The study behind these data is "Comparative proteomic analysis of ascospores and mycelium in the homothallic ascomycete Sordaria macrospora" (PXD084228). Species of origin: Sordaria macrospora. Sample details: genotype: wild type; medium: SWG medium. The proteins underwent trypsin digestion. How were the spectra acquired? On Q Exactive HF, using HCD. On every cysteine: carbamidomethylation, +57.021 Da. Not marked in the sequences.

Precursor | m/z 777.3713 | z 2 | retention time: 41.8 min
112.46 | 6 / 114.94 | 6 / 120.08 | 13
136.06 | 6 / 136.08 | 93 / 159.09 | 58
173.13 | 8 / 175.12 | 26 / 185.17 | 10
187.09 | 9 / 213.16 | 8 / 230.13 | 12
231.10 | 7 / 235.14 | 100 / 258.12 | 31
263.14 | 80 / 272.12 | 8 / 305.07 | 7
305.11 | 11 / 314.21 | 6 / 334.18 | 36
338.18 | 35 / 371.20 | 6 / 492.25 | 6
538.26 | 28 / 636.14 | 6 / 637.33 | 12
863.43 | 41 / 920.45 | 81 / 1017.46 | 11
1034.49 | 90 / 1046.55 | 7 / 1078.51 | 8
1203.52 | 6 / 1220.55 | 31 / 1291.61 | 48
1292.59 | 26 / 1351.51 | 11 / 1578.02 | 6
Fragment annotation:
175.12  y1 +R
338.18  y2 +Y
538.26  y4 +AE
637.33  y5 +V
863.43  y7 +PE
920.45  y8 +G
1034.49  y9 +N
1291.61  y11 +AW
263.14  b2 +YV
334.18  b3 +A
1017.46  y9-17
235.14  a2
230.13  AW-28 internal
258.12  AW internal
136.08  Y immonium
159.09  W immonium
Sequence: YVAWNGPEVAEYR
Chance of being right: 99%
Modified residues: none; Chemical formula: C72H100N18O21; Theoretical neutral mass: 1552.7310 Da; Intensity explained: 78%; Bond coverage: 9 of 12; Species: Sordaria macrospora; Order taken from the database: Y1-V2, P7-E8, A10-E11